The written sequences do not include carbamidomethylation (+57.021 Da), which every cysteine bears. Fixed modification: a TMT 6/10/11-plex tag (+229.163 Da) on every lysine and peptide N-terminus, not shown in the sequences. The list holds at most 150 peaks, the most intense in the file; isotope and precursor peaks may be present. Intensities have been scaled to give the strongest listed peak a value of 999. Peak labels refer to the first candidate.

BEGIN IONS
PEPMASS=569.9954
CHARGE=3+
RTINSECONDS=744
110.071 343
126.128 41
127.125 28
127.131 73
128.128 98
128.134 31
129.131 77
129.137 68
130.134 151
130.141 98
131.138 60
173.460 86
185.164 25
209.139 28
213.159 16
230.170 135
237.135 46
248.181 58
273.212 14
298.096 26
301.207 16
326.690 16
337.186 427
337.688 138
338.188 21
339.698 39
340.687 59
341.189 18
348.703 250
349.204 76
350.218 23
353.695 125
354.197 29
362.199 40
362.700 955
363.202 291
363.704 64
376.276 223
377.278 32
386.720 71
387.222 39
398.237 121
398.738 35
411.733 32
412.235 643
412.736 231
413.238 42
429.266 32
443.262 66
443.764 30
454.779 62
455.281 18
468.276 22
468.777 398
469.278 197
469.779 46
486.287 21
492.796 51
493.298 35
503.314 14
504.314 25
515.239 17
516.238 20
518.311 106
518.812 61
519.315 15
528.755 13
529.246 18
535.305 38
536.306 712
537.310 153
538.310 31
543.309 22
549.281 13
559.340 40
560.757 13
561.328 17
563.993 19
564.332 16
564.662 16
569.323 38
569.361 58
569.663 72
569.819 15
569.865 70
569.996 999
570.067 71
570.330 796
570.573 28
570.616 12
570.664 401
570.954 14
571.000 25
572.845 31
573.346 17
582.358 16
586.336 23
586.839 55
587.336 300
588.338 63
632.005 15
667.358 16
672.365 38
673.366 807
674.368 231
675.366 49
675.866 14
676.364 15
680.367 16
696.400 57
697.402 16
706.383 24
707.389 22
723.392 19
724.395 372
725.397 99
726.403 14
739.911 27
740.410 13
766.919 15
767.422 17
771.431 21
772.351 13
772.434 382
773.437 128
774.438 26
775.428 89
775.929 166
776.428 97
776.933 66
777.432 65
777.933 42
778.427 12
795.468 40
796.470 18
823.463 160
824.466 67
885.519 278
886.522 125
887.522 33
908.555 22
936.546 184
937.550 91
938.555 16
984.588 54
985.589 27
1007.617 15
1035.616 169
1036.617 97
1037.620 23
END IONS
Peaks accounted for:
m/z 376.28: y1
m/z 536.31: y2
m/z 673.37: y3
m/z 337.19: y3(2+)
m/z 772.43: y4
m/z 386.72: y4(2+)
m/z 885.52: y5
m/z 443.26: y5(2+)
m/z 984.59: y6
m/z 492.80: y6(2+)
m/z 561.33: y7(2+)
m/z 301.21: b1
m/z 429.27: b2
m/z 486.29: b3
m/z 587.34: b4
m/z 724.40: b5
m/z 362.70: b5(2+)
m/z 823.46: b6
m/z 412.24: b6(2+)
m/z 936.55: b7
m/z 468.78: b7(2+)
m/z 1035.62: b8
m/z 518.31: b8(2+)
m/z 586.84: b9(2+)
m/z 468.28: b3-18
m/z 706.38: b5-18
m/z 353.70: b5-18(2+)
m/z 273.21: a1
m/z 559.34: a4
m/z 696.40: a5
m/z 795.47: a6
m/z 908.56: a7
m/z 1007.62: a8
m/z 563.99: parent-18(3+)
m/z 570.00: parent(3+)
m/z 185.16: int VL-28
m/z 209.14: int HV-28
m/z 213.16: int VL
m/z 237.14: int HV
m/z 298.10: int HC
m/z 350.22: int HVL
m/z 110.07: immonium H
m/z 230.17: whole tag
m/z 126.13: reporter ion
m/z 127.13: reporter ion
m/z 127.13: reporter ion
m/z 128.13: reporter ion
m/z 128.13: reporter ion
m/z 129.13: reporter ion
m/z 129.14: reporter ion
m/z 130.13: reporter ion
m/z 130.14: reporter ion
m/z 131.14: reporter ion
m/z 337.69: y3(2+) M+1
m/z 338.19: y3(2+) M+2
m/z 354.20: b5-18(2+) M+1
m/z 363.20: b5(2+) M+1
m/z 363.70: b5(2+) M+2
m/z 377.28: y1 M+1
m/z 387.22: y4(2+) M+1
m/z 412.74: b6(2+) M+1
m/z 413.24: b6(2+) M+2
m/z 443.76: y5(2+) M+1
m/z 469.28: b7(2+) M+1
m/z 469.78: b7(2+) M+2
m/z 493.30: y6(2+) M+1
m/z 518.81: b8(2+) M+1
m/z 519.32: b8(2+) M+2
m/z 537.31: y2 M+1
m/z 538.31: y2 M+2
m/z 564.33: parent-18(3+) M+1
m/z 564.66: parent-18(3+) M+2
m/z 570.33: parent(3+) M+1
m/z 570.66: parent(3+) M+2
m/z 571.00: parent(3+) M+3
m/z 588.34: b4 M+1
m/z 674.37: y3 M+1
m/z 675.37: y3 M+2
m/z 676.36: y3 M+3
m/z 697.40: a5 M+1
m/z 707.39: b5-18 M+1
m/z 725.40: b5 M+1
m/z 726.40: b5 M+2
m/z 773.44: y4 M+1
m/z 774.44: y4 M+2
m/z 796.47: a6 M+1
m/z 824.47: b6 M+1
m/z 886.52: y5 M+1
m/z 887.52: y5 M+2
m/z 937.55: b7 M+1
m/z 938.56: b7 M+2
m/z 985.59: y6 M+1
m/z 1036.62: b8 M+1
m/z 1037.62: b8 M+2
Top candidate: AQGTHVLVHCK [99%]
Mods: only the fixed ones
Formula: C69[13C]8H128N20[15N]2O19S
Calculated mass: 1706.9656 Da
Precursor error: -0.7 ppm
Backbone bonds with an ion: 10 of 10
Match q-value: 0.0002
Stretches of unproven order: none

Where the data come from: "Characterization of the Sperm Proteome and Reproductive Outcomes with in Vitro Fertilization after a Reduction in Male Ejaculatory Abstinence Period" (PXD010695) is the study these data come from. This one is from Homo sapiens. The peptides result from digestion with trypsin. How were the spectra acquired? On Orbitrap Fusion, using HCD.